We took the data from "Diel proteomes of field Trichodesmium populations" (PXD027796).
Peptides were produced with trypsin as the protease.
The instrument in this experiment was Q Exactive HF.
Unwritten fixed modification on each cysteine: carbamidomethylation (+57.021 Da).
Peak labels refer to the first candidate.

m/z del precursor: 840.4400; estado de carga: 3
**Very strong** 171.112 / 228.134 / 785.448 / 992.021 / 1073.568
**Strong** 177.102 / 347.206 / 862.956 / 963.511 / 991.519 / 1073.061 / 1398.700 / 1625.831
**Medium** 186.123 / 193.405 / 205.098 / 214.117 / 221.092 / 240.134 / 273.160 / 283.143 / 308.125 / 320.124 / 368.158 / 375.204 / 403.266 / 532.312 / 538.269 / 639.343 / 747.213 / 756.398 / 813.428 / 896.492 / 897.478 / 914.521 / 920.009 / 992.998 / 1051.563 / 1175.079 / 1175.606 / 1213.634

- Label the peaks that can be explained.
  y8 785.448; b3 228.134; b2 171.112; y19++ 13C 992.021; y20++ 13C 1073.568; a4 347.206; y19++ 991.519; y16++ 862.956; int GF-CO 177.102; y13 1398.700; y15 1625.831; y20++ 1073.061; y5 532.312; y15++ 813.428; b4 375.204; int GF 205.098; y4 403.266; y11 1213.634; int GFY 368.158; y9-NH3 896.492; int YGS 308.125; b5 538.269; y14++ 756.398; int VN 214.117; int YG 221.092; int GK 186.123

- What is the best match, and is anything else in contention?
  AVGFYGSLVNINAYHQPGVEAGKK
Confidence: 0.99

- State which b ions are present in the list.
  b2, b3, b4 and b5.